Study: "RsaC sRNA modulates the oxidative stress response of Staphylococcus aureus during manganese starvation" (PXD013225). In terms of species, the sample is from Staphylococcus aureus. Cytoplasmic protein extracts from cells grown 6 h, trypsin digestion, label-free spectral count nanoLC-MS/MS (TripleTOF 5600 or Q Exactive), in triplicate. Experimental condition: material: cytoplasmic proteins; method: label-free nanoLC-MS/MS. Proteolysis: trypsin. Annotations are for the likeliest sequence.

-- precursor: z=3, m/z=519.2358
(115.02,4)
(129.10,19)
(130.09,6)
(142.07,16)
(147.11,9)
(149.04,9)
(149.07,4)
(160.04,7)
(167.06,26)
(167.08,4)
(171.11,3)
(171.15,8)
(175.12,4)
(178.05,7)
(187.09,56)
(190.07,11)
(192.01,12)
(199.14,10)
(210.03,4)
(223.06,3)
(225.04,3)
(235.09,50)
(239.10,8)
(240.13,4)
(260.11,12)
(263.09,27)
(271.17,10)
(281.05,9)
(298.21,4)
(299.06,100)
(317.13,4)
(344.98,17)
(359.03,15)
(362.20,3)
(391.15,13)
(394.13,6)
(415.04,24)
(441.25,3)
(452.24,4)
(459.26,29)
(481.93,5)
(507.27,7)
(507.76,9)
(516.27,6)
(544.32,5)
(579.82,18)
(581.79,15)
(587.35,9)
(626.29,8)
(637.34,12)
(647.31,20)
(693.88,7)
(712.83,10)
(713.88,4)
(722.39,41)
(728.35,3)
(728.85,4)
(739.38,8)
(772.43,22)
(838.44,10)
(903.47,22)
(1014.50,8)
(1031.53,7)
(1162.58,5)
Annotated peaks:
- y1 +K, 147.11
- y3 +SQ, 362.20
- y4 +P, 459.26
- y5 +K, 587.35
- y7 +GQ, 772.43
- y8 +M, 903.47
- y8++, 452.24
- y9 +Q, 1031.53
- y9++, 516.27
- y10 +M, 1162.58
- y10++, 581.79
- y11++ +M, 647.31
- y12++ +M, 712.83
- b2 +MM, 263.09
- b3 +M, 394.13
- y1-H2O, 129.10
- y1-NH3, 130.09
- y4-H2O, 441.25
- y9-NH3, 1014.50
- y9-H2O++, 507.27
- y9-NH3++, 507.76
- a2, 235.09
- internal-QMG, 317.13
- internal-MMQ, 391.15
Ranking:
- MMMMQMGQKPSQK (near certain, 99%)
PTMs: none
Precursor mass error: +0.4 ppm
Backbone bonds with an ion: 10 of 12
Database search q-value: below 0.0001
Taxon: Staphylococcus aureus